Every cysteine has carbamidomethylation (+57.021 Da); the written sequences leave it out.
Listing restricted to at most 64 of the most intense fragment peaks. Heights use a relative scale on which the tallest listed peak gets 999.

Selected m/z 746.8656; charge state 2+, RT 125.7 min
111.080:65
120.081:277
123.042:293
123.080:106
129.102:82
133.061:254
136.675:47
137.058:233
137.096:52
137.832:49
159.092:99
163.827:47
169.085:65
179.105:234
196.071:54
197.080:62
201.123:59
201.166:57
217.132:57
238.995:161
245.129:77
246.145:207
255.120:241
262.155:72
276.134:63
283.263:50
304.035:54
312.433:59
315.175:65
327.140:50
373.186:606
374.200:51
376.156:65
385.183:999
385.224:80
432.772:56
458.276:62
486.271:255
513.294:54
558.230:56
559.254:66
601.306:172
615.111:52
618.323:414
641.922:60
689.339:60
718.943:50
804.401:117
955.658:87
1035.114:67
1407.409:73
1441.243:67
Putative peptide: EANNFLWPFQLN
P(correct): 85%
Other possibilities: something unlisted - 15%
Theoretical neutral mass: 1491.7147 Da
Error: +1.3 ppm
Intensity explained: 37%
Backbone bonds with an ion: 5 of 11
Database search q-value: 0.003
Protein: Ribosomal protein L7 (GL50803_0019436, A8BRY6)
Taxon: Giardia intestinalis
Measured neutral mass: 1491.717 Da
Marked peaks: 120.081: Imm-F, 133.061: y1+, 159.092: Imm-W, 246.145: y2+, 373.186: int. PFQ, 374.200: y3+, 486.271: int. PFQL, 558.230: b5-H2O+, 601.306: y5-NH3+, 618.323: y5+, 804.401: y6+

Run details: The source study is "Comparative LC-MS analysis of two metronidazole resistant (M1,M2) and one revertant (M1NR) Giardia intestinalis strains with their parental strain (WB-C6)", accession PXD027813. The sample originates from Giardia lamblia ATCC 50803. The digestion used trypsin. MS instrument: Q Exactive Plus | fragmentation: HCD.